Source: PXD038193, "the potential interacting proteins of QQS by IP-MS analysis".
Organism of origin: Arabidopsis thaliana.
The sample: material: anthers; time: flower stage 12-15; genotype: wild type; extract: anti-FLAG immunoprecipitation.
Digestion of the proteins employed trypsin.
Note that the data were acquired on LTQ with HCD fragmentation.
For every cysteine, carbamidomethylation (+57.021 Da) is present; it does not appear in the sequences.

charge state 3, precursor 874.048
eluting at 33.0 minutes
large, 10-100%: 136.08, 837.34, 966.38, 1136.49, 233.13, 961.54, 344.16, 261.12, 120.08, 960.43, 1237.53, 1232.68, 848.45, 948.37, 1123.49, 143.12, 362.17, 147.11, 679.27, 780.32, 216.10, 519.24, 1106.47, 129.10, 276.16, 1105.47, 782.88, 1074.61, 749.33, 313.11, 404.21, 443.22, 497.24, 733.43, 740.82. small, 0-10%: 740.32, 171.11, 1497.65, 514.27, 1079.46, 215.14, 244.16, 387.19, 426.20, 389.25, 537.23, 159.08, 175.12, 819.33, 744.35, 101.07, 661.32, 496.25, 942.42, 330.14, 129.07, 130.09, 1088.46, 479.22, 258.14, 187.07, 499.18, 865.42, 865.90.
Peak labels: y(1) 147.11, y(3) 404.21, y(4) 519.24, y(5) 679.27, y(6) 780.32, y(7) 837.34, y(8) 966.38, y(9) 1079.46, y(10) 1136.49, y(11) 1237.53, y(13) 1497.65, y(13)^2+ 749.33, b(2) 216.10, b(4) 330.14, b(5) 443.22, b(6) 514.27, b(8) 744.35, b(10) 960.43, b(11) 1123.49, y(1)-H2O 129.10, y(1)-NH3 130.09, y(2)-H2O 258.14, y(3)-NH3 387.19, y(7)-H2O 819.33, y(8)-H2O 948.37, y(13)-H2O^2+ 740.32, b(4)-NH3 313.11, b(5)-NH3 426.20, b(6)-H2O 496.25, b(10)-H2O 942.42, b(11)-H2O 1105.47, b(11)-NH3 1106.47, int GL-CO 143.12, int TG 159.08, int GL 171.11, int EG 187.07, int YP-CO 233.13, int YP 261.12, int PYT-H2O 344.16, int PYT 362.17, int PYTGIE 661.32, immonium Q 101.07, immonium Y 136.08, y(13)-H2O^2+ M+1 740.82
Possible peptides:
1. TNGGLATETDYPYTGIEGTCDQEK (confidence 0.99)
Mods: only the fixed ones | Elemental formula: C109H166N28O45S | Calculated mass: 2619.1283 Da | Explained intensity: 77% | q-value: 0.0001